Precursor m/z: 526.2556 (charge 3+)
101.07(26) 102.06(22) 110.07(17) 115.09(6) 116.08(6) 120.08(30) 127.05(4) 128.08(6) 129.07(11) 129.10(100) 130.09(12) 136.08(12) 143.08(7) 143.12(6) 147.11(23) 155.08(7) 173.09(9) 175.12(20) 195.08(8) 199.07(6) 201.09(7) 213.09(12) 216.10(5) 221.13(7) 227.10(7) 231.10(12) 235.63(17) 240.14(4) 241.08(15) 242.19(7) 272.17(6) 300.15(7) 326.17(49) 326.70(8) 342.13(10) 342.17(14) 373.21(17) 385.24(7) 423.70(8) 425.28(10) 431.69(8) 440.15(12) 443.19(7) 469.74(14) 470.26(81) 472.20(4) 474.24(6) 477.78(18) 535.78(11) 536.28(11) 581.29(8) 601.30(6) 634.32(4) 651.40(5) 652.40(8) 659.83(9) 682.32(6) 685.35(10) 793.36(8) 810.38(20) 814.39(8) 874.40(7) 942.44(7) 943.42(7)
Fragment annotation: 147.11 y1 +K; 373.21 y3 +PE; 470.26 y4 +P; 235.63 y4 2+; 685.35 y6 +SQ; 814.39 y7 +E; 942.44 y8 +Q; 535.78 y9 2+ +K; 659.83 y11 2+ +TF; 129.10 y1-H2O; 130.09 y1-NH3; 581.29 y5-NH3; 241.08 b2-H2O; 342.13 b3-H2O; 874.40 b7-H2O; 102.06 a1; 231.10 a2; 101.07 imm. Q; 120.08 imm. F; 536.28 y9 2+ M+1
Proposed peptide: EETFKQESQPPEK, 99%
Elemental formula: C68H105N17O26
Calculated mass: 1575.7417 Da
Explained intensity: 51%
Source protein: Centrosomal protein of 170 kDa (CEP170, Q5SW79)
Residues: 778-790
Measured neutral mass: 1575.745 Da

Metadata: Origin (species): Homo sapiens. Experimental condition: strain: HEK293T; medium: DMEM with 10% fetal calf serum and 2 mM glutamine; method: Q Exactive, HCD, label-free. The protease here was trypsin. The experiment used HCD for fragmentation.